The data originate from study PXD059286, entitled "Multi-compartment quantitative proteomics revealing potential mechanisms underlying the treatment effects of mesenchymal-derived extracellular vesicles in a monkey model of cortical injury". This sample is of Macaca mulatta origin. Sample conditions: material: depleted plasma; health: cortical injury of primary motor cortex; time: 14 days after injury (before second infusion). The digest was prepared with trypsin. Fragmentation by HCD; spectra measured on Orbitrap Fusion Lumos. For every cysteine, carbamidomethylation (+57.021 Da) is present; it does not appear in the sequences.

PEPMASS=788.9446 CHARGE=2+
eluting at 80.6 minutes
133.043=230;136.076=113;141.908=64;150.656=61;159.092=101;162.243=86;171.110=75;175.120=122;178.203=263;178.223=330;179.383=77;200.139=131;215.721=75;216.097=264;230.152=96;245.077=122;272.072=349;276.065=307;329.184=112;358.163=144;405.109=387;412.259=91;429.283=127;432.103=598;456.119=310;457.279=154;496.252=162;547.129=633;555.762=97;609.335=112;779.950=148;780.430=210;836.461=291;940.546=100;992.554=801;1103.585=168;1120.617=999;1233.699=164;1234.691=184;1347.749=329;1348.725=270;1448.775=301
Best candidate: KTNIQGVNLLFSSR
How sure: high
Modified residues: none
Monoisotopic mass: 1575.8733 Da
Mass error: +0.9 ppm
Cleavages seen: 9 of 13
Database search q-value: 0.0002
Neutral mass: 1575.875 Da
Assigned peaks: {"y1 +R": 175.120, "y4 +FSS": 496.252, "y5 +L": 609.335, "y7 +NL": 836.461, "y9 +GV": 992.554, "y10 +Q": 1120.617, "y11 +I": 1233.699, "y12 +N": 1347.749, "y13 +T": 1448.775, "b2 +KT": 230.152, "b4 +NI": 457.279, "y10-NH3": 1103.585, "a4": 429.283, "precursor-H2O(2+)": 779.950, "precursor-NH3(2+)": 780.430, "int(TN)": 216.097, "int(TNI)": 329.184}